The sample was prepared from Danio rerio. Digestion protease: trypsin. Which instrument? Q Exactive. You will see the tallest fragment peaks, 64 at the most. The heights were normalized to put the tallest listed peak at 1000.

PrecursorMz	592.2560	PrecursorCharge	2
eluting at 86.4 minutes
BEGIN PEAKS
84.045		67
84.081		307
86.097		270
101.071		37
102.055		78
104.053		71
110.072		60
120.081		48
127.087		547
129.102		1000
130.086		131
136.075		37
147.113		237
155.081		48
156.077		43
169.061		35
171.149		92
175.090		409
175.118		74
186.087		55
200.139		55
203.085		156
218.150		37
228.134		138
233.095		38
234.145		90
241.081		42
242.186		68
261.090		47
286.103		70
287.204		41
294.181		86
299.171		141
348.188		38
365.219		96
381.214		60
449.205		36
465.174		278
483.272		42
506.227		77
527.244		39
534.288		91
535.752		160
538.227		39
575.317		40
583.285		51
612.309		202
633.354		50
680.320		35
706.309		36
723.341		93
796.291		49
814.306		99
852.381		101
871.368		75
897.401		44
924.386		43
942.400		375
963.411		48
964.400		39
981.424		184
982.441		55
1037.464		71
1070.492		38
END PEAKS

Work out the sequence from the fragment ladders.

The precursor's neutral mass is 1182.497 Da, given m/z 592.2560 and charge 2+.

For the y series, read from the C-terminus and start from water plus a proton (19.018):
y1 147.113: +128.095 = K
y2 234.145: +87.032 = S
y3 381.214: +147.069 = F
y? 723.341: +342.127 = a stretch of undetermined residues
y? 852.381: +129.040 = E
y? 981.424: +129.043 = E
Remainder from the last y ion to MH+: 202.08 = possibly A + M, or T + T (order not shown)

Together the steps give <gap 202.08>EE<gap 342.127>FSK, with each open stretch written as its mass.

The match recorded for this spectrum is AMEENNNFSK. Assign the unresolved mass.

AM accounts for the 202.08 gap (calc. 202.078).
NNN accounts for the 342.127 gap (calc. 342.129).
The peptide's calculated mass is 1182.498 Da.

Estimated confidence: very high, 99%
Labelled peaks: 129.102 y1-H2O | 175.090 a2 | 84.081 imm. K-NH3 | 147.113 y1 | 981.424 y8 | 203.085 b2 | 130.086 y1-NH3 | 852.381 y7 | 723.341 y6 | 234.145 y2 | 102.055 imm. E | 104.053 imm. M | 84.045 imm. E-H2O | 381.214 y3 | 963.411 y8-H2O | 120.081 imm. F | 964.400 y8-NH3 | 706.309 y6-NH3